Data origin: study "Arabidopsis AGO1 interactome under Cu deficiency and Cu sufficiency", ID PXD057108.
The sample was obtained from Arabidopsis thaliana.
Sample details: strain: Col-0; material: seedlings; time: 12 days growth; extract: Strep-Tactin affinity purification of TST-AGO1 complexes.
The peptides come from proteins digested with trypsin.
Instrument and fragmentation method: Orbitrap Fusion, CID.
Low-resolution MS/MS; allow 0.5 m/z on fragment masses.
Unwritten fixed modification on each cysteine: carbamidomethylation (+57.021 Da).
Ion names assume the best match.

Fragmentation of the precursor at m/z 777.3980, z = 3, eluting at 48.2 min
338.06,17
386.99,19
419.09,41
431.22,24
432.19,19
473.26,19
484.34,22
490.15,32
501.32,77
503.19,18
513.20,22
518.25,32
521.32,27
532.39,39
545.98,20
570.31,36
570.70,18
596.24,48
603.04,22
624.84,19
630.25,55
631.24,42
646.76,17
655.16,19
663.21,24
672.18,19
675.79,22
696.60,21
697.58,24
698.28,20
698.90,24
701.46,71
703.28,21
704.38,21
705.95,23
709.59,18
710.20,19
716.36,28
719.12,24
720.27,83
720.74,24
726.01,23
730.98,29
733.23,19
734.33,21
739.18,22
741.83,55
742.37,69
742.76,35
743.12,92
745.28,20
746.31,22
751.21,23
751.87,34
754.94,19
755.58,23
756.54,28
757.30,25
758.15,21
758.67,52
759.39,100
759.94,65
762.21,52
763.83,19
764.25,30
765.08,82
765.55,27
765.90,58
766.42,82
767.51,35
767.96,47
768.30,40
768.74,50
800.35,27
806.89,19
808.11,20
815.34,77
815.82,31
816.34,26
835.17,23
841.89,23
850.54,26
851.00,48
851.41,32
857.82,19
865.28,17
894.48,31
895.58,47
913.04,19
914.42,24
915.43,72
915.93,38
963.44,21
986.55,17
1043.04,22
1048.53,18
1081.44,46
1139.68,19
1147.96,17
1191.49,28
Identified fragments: 501.32 = y5, 630.25 = y6 +E, 701.46 = y7 +A, 800.35 = y8 +V, 1139.68 = y11 +PEL, 570.31 = y11^2+, 726.01 = y14^2+ +TPL, 1191.49 = b11, 596.24 = b11^2+, 709.59 = b13^2+ +PE, 815.34 = b15^2+ +LV, 851.00 = b16^2+ +A, 915.43 = b17^2+ +E, 1043.04 = b20^2+ +PTG, 963.44 = b9-H2O
Best match: TENGNHQVTPLPELVAEPTGAR [highly likely, 90%]
Calculated mass: 2329.1662 Da
Explained intensity: 19%
Backbone bonds with an ion: 8 of 21
Observed mass: 2329.172 Da